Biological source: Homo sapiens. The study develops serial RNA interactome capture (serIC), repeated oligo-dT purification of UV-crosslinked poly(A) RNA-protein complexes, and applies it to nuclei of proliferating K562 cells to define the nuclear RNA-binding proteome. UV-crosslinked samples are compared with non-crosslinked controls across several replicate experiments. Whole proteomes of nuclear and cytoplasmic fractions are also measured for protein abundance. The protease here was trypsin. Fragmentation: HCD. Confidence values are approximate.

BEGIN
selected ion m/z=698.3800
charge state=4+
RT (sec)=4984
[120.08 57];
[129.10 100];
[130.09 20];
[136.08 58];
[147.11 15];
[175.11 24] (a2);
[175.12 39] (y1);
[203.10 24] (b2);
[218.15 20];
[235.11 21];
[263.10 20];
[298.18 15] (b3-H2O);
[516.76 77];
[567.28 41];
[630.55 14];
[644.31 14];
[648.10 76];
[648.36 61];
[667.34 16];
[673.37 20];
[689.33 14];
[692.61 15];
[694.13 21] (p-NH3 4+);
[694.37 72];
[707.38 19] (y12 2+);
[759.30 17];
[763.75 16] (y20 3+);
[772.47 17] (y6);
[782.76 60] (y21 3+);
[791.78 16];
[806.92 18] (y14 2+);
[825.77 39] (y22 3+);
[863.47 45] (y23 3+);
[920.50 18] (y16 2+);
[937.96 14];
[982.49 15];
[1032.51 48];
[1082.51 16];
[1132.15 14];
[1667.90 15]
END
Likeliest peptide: TTLEGHLAKVQAQAEQGQQELKNLR
Posterior probability: 90%
Not ruled out: none
Mods: none; Formula: C118H200N38O40; Theoretical neutral mass: 2789.4784 Da; Error: +4.5 ppm; Intensity explained: 29%; Cleavages seen: 9 of 24; Source protein: Kinesin-like protein KIFC1 (KIFC1, Q9BW19); Protein positions: 186-210; Organism: Homo sapiens; Neutral mass: 2789.491 Da; Stretches of unproven order: H6-K9, V10-Q11, A12-Q13, A14-Q19, E20-L24